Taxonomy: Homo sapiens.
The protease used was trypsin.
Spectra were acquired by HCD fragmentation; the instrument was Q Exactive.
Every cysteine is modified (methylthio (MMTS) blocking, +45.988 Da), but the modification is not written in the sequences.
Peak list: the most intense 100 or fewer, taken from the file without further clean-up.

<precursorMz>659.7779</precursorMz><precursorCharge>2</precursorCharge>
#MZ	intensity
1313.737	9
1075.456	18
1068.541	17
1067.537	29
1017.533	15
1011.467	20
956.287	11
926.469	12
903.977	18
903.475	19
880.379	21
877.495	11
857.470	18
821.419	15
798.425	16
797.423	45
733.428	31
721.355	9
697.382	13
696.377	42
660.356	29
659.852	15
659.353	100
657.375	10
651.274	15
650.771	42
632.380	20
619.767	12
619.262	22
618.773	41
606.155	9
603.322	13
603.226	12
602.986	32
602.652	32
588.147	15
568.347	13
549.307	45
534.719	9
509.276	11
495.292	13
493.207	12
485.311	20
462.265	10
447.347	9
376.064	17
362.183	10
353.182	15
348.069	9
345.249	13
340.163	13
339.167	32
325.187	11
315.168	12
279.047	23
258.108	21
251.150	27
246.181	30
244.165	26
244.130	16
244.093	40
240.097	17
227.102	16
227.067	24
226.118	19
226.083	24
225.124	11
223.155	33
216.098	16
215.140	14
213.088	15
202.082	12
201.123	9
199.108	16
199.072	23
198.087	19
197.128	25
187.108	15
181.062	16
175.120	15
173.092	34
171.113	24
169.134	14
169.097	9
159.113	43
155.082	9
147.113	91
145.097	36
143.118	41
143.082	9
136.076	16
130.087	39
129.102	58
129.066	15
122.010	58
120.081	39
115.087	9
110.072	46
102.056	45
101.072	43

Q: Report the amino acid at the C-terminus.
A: Lysine, K.

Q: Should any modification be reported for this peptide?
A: Yes. Modification list: oxidation on M8.

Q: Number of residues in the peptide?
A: The peptide has 11 residues.

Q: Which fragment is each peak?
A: a1 = 101.072 | imm E = 102.056 | imm F = 120.081 | y1-18 = 129.102 | y1-17 = 130.087 | y1 = 147.113 | a2 = 216.098 | b2-18 = 226.083 | b2-17 = 227.067 | b2 = 244.093 | y2 = 246.181 | y3 = 345.249 | b3-17 = 376.064 | y5-64 = 485.311 | y5 = 549.307 | b5-17 = 606.155 | y6-64 = 632.380 | prec-18(2+) = 650.771 | prec-18(2+)+i = 651.274 | y6 = 696.377 | y6+i = 697.382 | y7-64 = 733.428 | y7 = 797.423 | y7+i = 798.425 | y8 = 926.469 | b8-18 = 956.287 | y9-64 = 1011.467 | y9 = 1075.456

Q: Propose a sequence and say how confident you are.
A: QDCETFGM[+15.9949]VVK - very strong, 99%

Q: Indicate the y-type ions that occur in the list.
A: y1, y2, y3, y5, y6, y7, y8 and y9.

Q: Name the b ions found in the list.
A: b2.

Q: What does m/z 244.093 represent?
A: The signal at m/z 244.093 is annotated b2: the first 2 residues (QD), charge 1+.

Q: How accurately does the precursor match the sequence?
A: The expected m/z is 659.7774, making the error +0.7 ppm.